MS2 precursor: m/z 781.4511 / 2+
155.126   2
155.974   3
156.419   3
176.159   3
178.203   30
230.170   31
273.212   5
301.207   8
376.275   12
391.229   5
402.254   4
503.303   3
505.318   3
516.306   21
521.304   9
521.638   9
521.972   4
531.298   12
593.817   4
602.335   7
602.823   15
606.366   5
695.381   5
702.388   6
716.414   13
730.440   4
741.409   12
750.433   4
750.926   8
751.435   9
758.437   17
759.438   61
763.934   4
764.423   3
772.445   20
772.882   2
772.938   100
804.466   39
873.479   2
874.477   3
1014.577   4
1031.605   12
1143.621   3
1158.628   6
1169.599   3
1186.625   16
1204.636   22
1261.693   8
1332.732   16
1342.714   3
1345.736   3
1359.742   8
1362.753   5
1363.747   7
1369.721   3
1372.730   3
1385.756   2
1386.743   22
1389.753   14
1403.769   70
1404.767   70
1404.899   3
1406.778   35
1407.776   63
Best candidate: (tmt)-ATEARPTTEK(tmt) [0.99]
Chemical formula: C61[13C]8H118N16[15N]2O22; Theoretical neutral mass: 1560.8877 Da; Precursor mass error: -0.0 ppm; Intensity explained: 39%; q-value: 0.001; Protein: Sarcosine dehydrogenase, mitochondrial (Sardh, Q99LB7); Residues: 29-38; Species: Mus musculus; Measured neutral mass: 1560.888 Da; Cleavage: one end was not made by the enzyme; Order not fixed by the main ion series: P6-T7
Ion assignments:
772.938	parent-17^2
804.466	y_5
230.170	whole tag
516.306	y_7^2
772.445	parent-18^2
758.437	b_5
1186.625	b_9
376.275	y_1
741.409	b_5-17
531.298	b_3
1031.605	y_7
1261.693	y_9
301.207	b_1
602.335	b_4
1158.628	a_9
606.366	y_3
273.212	a_1
730.440	a_5
1014.577	y_7-17
402.254	b_2
593.817	b_9^2
1169.599	b_9-17
503.303	a_3
1143.621	y_8-17
505.318	y_2

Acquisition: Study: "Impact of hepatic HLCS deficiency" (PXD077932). Material from Mus musculus was analysed. Sample details: run type: fraction series; material: liver; genotype: Hlcs floxed; time: 24 h fasted; tmt mix: eGFP-injected control and iCre-injected Hlcs liver knockout; fraction: 17. The digest was prepared with trypsin. Acquired on Orbitrap Fusion Lumos with HCD.